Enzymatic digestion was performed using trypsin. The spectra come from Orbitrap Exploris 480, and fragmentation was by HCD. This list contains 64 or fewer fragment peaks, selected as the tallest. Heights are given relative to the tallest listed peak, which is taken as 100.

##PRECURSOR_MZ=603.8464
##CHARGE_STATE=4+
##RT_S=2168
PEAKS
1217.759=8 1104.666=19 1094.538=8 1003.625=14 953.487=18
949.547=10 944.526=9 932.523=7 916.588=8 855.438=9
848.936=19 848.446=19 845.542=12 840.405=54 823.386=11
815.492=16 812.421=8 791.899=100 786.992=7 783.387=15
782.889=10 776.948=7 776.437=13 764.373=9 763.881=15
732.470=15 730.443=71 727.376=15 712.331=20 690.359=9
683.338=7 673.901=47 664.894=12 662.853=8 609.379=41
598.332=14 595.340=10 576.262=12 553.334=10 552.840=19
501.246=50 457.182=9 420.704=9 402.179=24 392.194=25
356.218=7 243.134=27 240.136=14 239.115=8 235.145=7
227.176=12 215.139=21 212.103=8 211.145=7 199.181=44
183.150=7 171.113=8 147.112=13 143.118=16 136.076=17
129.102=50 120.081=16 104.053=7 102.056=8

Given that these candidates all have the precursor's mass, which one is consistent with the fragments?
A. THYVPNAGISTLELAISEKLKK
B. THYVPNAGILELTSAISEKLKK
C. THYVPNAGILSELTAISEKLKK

It's B: THYVPNAGILELTSAISEKLKK. Matched b and y fragment ions: 16 for A, 22 for B and 17 for C.

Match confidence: confident, 99%
Matched peaks: {"y1": 147.112, "y6": 732.470, "y7": 845.542, "y8": 916.588, "y9": 1003.625, "y10": 1104.666, "y10^2": 552.840, "y11": 1217.759, "y11^2": 609.379, "y12^2": 673.901, "y13^2": 730.443, "y14^2": 786.992, "y15^2": 815.492, "b2": 239.115, "b3": 402.179, "b4": 501.246, "b6": 712.331, "b7": 783.387, "b7^2": 392.194, "b8": 840.405, "b8^2": 420.704, "b9": 953.487, "y1-H2O": 129.102, "y12-H2O^2": 664.894, "b8-NH3": 823.386, "internal-GI-CO": 143.118, "internal-GI": 171.113, "internal-IL-CO": 199.181, "internal-PN": 212.103, "internal-LT": 215.139, "internal-IL": 227.176, "internal-LE": 243.134, "internal-ILE": 356.218, "imm. E": 102.056, "imm. Y": 136.076}